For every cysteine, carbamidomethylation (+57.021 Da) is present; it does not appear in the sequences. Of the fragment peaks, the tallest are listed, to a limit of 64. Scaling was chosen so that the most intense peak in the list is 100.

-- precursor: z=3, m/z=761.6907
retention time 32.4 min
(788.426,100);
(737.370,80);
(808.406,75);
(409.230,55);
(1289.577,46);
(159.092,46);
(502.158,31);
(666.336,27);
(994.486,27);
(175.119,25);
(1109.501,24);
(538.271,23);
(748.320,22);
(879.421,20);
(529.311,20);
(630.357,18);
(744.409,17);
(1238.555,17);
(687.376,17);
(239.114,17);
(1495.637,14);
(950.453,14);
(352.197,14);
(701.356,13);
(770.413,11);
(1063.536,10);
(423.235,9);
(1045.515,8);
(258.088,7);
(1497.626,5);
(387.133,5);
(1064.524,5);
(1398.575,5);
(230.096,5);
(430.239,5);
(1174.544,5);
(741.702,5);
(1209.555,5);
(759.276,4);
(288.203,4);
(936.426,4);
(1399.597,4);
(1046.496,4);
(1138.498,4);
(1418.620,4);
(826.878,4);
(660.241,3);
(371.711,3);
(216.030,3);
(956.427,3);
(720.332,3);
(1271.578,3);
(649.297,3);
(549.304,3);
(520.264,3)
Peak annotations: {"175.119": "y1 +R", "409.230": "y3 +PH", "538.271": "y4 +E", "666.336": "y5 +Q", "737.370": "y6 +A", "808.406": "y7 +A", "994.486": "y8 +W", "1109.501": "y9 +D", "1238.555": "y10 +Q(deam)", "1398.575": "y11 +C", "1495.637": "y12 +P", "748.320": "y12^2+", "430.239": "b4", "529.311": "b5 +V", "630.357": "b6 +T", "687.376": "b7 +G", "788.426": "b8 +T", "1045.515": "b10 +PC", "1174.544": "b11 +Q(deam)", "1289.577": "b12 +D", "520.264": "y4-H2O", "649.297": "y5-NH3", "720.332": "y6-NH3", "770.413": "b8-H2O", "1271.578": "b12-H2O", "230.096": "internal PC-CO", "258.088": "internal PC", "387.133": "internal PCQ(deam)", "502.158": "internal PCQ(deam)D", "759.276": "internal PCQ(deam)DWA", "159.092": "immonium W"}
Best hit: RATTVTGTPCQ(deam)DWAAQEPHR
Confidence: high, 99%
Modified residues: deamidation on Q11
Elemental formula: C95H147N31O33S
Theoretical neutral mass: 2282.0498 Da
Precursor error: +0.2 ppm
Bond coverage: 15 of 19
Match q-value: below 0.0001
Protein: Plasminogen (PLG, P00747)
Protein positions: 493-512
Species: Homo sapiens

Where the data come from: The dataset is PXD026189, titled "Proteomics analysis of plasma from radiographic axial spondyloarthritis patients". Organism of origin: Homo sapiens. The proteins had been digested by trypsin. Measurements were performed with Q Exactive HF as the instrument.